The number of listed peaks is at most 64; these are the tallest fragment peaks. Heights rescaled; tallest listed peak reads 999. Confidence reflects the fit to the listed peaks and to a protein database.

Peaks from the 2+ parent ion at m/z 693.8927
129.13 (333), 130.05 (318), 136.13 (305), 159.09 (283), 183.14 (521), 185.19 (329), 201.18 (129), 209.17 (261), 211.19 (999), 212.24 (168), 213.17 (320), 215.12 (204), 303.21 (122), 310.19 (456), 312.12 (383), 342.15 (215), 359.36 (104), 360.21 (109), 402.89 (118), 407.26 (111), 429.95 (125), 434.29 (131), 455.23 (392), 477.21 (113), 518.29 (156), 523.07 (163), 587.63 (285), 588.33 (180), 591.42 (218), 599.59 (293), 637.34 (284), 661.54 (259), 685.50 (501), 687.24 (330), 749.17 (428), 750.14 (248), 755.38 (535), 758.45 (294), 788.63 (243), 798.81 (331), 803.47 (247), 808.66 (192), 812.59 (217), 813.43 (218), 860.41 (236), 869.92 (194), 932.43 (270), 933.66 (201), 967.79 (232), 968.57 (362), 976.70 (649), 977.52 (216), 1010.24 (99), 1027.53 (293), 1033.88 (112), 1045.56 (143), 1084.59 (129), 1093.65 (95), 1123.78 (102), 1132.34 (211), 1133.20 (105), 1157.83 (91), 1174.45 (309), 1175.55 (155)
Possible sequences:
  IVELEKQLMQR	near certain
Mods: none
Molecular formula: C60H107N17O18S
Mass error: +0.6 ppm
Share of listed intensity explained: 20%
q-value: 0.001
Protein: Formin-like protein 2 (Fmnl2, A2APV2)
Protein positions: 420-430
Species: Mus musculus
Neutral mass: 1385.771 Da
Residues whose order the peaks leave open: K6-L8, Q10-R11
Interpreted peaks: 455.23 is b4, 185.19 is a2, 213.17 is b2, 1174.45 is y9, 1027.53 is y8-H2O, 637.34 is y10^2+, 932.43 is y7, 803.47 is y6, 342.15 is b3, 1175.55 is y9 isotope, 1045.56 is y8, 434.29 is y3, 1084.59 is b9, 303.21 is y2

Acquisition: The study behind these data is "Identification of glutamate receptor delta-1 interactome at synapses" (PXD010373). Organism(s): Mus musculus. Proteolysis was carried out with trypsin. The measurements used Orbitrap Fusion Lumos as the mass spectrometer and HCD for fragmentation. The fragment scans are low resolution (about ±0.5 m/z).